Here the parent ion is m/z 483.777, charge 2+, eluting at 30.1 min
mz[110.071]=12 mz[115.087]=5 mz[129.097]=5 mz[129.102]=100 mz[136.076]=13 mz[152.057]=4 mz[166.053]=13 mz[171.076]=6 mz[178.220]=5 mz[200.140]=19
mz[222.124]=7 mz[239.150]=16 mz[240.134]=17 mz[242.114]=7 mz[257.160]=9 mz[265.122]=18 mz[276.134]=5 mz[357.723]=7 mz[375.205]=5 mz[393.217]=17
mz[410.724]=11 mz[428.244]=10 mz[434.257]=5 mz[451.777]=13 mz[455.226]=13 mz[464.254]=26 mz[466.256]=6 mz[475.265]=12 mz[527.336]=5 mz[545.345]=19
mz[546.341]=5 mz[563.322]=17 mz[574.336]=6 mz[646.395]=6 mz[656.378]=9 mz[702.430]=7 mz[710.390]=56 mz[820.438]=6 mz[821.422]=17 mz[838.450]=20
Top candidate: KQFVAKVM[+15.9949]
Reliability: 99%
Modifications: oxidation on M8 | Formula: C44H75N11O11S | Calculated mass: 965.5368 Da | Intensity explained: 55% | Bonds covered: 7 of 7 | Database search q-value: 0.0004 | Protein: Staphylococcal nuclease domain-containing protein 1 (SND1, Q7KZF4) | Organism: Homo sapiens
Peak labels: 166.053 y1+ | 265.122 y2+ | 393.217 y3+ | 464.254 y4+ | 563.322 y5+ | 710.390 y6+ | 838.450 y7+ | 257.160 b2+ | 574.336 b5+ | 702.430 b6+ | 375.205 y3-H2O+ | 646.395 y6-CH4SO+ | 821.422 y7-NH3+ | 239.150 b2-H2O+ | 240.134 b2-NH3+ | 546.341 a5+ | 451.777 precursor-CH4SO++ | 475.265 precursor-NH3++ | 200.140 int AK | 276.134 int QF

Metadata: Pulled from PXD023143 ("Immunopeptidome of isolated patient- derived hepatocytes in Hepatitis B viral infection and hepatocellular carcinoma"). The material is from Homo sapiens. Sample details: extract: HLA-I bound peptides (immunoprecipitation). Proteolytic digestion was not part of the sample preparation. Acquisition details: instrument Orbitrap Fusion Lumos, fragmentation HCD.